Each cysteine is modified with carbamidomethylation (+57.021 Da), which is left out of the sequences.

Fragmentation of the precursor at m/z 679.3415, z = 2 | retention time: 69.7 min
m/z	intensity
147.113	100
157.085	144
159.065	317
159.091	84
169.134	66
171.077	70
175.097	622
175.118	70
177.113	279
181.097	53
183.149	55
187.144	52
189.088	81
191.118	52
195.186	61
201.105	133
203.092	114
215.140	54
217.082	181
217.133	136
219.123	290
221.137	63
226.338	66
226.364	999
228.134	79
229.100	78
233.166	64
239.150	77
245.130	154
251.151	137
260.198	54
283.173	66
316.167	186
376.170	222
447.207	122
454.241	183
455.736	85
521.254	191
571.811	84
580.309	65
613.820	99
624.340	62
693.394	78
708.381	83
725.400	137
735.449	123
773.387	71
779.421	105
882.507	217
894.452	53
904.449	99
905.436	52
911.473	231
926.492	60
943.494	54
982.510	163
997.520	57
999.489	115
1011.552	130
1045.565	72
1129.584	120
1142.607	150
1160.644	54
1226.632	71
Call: MPFAWTAVHLAN, 0.99
Modified residues: none; Formula: C64H92N16O15S; Calculated monoisotopic mass: 1356.6649 Da; Bond coverage: 8 of 11; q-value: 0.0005; Protein match: Dedicator of cytokinesis protein 6 (DOCK6, Q96HP0); Observed mass: 1356.668 Da; Order taken from the database: A7-V8, L10-N12
What each peak is:
imm W 159.091
a2 201.105
b2 229.100
int(PFA) 316.167
b3 376.170
b4 447.207
y4 454.241
b9++ 521.254
y11++ 613.820
y6 624.340
y7 725.400
y8-NH3 894.452
b8 904.449
y8 911.473
y9 982.510
y10 1129.584
y11 1226.632

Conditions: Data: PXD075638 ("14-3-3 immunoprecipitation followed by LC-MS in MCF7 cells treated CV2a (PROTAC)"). The sample analysed here came from Homo sapiens. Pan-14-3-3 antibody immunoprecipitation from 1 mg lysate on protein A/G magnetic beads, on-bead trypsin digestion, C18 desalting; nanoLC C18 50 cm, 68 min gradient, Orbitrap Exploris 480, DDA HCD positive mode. Sample conditions: strain: MCF7; material: cells; extract: pan-14-3-3 immunoprecipitation. Proteolysis: trypsin. Mass spectrometer Orbitrap Exploris 480, fragmentation HCD.